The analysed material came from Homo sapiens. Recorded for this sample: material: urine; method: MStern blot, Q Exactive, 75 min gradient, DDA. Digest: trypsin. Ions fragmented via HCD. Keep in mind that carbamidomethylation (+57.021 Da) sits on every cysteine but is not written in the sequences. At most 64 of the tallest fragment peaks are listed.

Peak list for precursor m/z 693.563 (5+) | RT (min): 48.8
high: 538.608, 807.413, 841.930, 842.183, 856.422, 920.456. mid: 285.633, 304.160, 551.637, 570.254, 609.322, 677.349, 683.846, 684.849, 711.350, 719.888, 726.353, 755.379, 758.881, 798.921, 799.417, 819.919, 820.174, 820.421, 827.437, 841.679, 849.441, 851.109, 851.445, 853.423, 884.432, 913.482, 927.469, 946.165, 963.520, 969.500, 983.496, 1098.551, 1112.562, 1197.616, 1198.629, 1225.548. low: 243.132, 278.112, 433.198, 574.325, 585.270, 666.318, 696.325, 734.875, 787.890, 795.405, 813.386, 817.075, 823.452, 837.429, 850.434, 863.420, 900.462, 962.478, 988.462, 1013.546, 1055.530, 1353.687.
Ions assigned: 285.63 is y4^2 | 304.16 is y2 | 433.20 is y3 | 570.25 is y4 | 609.32 is y16^3 | 677.35 is y12^2 | 726.35 is y13-NH3^2 | 734.88 is y13^2 | 755.38 is y6 | 798.92 is y14^2 | 799.42 is y14^2+i | 827.44 is y22^3 | 849.44 is y15^2 | 851.11 is y23^3 | 851.45 is y23^3+i | 856.42 is y7 | 913.48 is y16^2 | 969.50 is y8 | 983.50 is b9 | 1013.55 is y18^2 | 1055.53 is b19^2 | 1098.55 is y9 | 1197.62 is y10 | 1198.63 is y10+i | 1353.69 is y12
First choice: VSLDVNHFAPDELTVKTKDGVVEITGKHEER isolated at M+1 [very likely, 90%]
Elemental formula: C151H244N42O51 | Calculated mass: 3461.7791 Da | Bond coverage: 16 of 30 | Protein match: Heat shock protein beta-1 (HSPB1, P04792) | Location: 97-127 | Organism: Homo sapiens | Order taken from the database: V1-F8, P10-L13, T14-V15, G20-V21, G26-K27, E30-R31